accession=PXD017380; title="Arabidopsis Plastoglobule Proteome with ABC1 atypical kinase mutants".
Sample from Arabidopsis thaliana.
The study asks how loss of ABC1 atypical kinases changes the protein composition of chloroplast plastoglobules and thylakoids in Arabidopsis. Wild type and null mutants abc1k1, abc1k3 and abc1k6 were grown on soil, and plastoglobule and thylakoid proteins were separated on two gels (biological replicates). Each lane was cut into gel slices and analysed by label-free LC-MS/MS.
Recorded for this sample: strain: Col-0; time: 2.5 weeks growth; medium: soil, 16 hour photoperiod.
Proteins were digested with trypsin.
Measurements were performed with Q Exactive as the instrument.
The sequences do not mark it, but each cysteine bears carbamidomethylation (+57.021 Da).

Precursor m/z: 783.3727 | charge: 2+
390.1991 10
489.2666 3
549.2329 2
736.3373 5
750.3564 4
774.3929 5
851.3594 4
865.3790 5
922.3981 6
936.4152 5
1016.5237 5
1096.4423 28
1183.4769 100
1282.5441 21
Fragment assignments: nothing assigned
Putative peptide: unknown